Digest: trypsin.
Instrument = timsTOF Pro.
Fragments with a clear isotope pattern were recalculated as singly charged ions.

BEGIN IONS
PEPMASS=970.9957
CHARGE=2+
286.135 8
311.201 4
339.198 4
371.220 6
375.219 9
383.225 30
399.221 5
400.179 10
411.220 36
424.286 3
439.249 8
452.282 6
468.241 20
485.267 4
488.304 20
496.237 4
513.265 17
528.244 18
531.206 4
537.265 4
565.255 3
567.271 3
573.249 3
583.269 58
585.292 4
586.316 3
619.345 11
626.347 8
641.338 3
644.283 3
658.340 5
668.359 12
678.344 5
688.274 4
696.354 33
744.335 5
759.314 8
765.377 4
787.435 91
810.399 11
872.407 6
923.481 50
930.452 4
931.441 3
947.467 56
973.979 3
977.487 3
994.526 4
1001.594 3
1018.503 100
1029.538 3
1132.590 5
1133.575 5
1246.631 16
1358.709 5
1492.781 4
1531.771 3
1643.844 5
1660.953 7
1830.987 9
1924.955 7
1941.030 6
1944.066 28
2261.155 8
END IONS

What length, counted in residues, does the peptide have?
A total of 18 residues.

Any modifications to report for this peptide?
Yes, the peptide bears cyclisation to pyroglutamate on the N-terminus and carbamidomethylation on C11.

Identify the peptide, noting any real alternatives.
{"(pyro)-QSVIGDINIAC(cam)PAMLDLK": "99%"}

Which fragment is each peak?
375.219 -> y3, 383.225 -> a4, 399.221 -> internal IGDI, 400.179 -> internal GDIN, 411.220 -> b4, 468.241 -> b5, 488.304 -> y4, 528.244 -> internal PAMLD, 565.255 -> b6-H2O, 583.269 -> b6, 619.345 -> y5, 668.359 -> a7, 678.344 -> b7-H2O, 696.354 -> b7, 787.435 -> y7, 810.399 -> b8, 923.481 -> b9, 947.467 -> y8, 977.487 -> b10-NH3, 994.526 -> b10, 1018.503 -> y9, 1358.709 -> y12, 1643.844 -> y15

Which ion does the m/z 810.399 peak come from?
Peak m/z 810.399 -> b8: the first 8 residues (QSVIGDIN), charge 1+.

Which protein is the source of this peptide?
Acyl-CoA-binding domain-containing protein 7 (Acbd7, Q9D258), residues 35 to 52.

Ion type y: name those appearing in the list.
y3, y4, y5, y7, y8, y9, y12 and y15.